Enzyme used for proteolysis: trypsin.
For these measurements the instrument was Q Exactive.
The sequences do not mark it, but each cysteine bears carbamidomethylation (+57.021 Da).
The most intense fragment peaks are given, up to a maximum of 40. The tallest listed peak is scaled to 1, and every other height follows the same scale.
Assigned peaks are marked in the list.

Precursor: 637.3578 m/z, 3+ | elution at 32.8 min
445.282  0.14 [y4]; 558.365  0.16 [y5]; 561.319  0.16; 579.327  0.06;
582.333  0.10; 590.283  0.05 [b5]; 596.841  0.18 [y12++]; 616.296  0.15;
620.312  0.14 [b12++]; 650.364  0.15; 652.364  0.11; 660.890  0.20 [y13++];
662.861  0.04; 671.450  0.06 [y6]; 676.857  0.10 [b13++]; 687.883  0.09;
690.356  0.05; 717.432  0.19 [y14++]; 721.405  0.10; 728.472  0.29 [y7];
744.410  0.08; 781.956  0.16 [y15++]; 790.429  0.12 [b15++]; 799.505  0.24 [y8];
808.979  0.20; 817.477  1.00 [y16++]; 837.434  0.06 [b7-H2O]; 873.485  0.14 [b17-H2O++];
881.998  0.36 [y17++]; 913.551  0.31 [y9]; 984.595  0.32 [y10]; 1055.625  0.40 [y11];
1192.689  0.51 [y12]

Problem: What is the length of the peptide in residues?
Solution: It contains 18 residues.

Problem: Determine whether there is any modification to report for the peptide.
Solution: Negative.

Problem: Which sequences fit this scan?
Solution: {"FEAELKHAANAGLLNALK": "99%"}

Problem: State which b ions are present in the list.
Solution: b5, b12, b13 and b15.

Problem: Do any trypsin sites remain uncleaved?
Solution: After K6; 1 in total.